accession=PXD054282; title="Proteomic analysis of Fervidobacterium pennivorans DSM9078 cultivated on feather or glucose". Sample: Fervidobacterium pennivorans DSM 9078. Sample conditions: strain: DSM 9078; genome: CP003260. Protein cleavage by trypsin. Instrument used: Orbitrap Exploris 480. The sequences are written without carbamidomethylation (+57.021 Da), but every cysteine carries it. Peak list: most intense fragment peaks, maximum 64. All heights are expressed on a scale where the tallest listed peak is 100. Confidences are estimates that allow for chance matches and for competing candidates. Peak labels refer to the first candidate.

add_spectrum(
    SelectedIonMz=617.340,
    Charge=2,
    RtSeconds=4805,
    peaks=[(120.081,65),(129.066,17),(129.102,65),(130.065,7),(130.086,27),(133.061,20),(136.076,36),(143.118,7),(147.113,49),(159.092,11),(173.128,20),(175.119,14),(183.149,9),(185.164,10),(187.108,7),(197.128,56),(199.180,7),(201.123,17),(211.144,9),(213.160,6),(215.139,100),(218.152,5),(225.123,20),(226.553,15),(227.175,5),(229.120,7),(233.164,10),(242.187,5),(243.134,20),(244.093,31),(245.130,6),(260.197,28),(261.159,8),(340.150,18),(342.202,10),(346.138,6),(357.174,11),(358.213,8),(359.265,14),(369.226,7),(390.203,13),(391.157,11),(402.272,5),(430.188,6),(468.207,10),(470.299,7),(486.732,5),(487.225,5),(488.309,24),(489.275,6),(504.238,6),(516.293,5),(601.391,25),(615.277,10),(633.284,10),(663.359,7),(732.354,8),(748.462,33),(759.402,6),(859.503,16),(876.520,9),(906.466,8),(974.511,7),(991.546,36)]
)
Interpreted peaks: y_1 +K 147.113; y_2 +I 260.197; y_3 +V 359.265; y_4 +E 488.309; y_5 +I 601.391; y_6 +F 748.462; y_7 +Q 876.520; y_8 +D 991.546; b_2 +EI 243.134; b_5 +DQF 633.284; y_1-H2O 129.102; y_1-NH3 130.086; y_2-H2O 242.187; y_4-H2O 470.299; y_8-NH3 974.511; b_2-H2O 225.123; b_3-H2O 340.150; b_4-H2O 468.207; b_5-H2O 615.277; a_2 215.139; internal-VI-CO 185.164; internal-ID-CO 201.123; internal-VI 213.160; internal-ID 229.120; internal-FI-CO 233.164; internal-DQ 244.093; internal-FI 261.159; internal-IEV 342.202; internal-IDQ 357.174; internal-FIE 390.203; imm. F 120.081
Peptide candidates:
* EIDQFIEVIK (firm, 99%)
Modifications: none; Chemical formula: C57H92N12O18; Monoisotopic mass: 1232.6653 Da; Explained intensity: 66%; Cleavages seen: 8 of 9; Protein match: Transcriptional repressor NrdR (nrdR, H9UDE9); Position in protein: 136-145; Precursor neutral mass: 1232.665 Da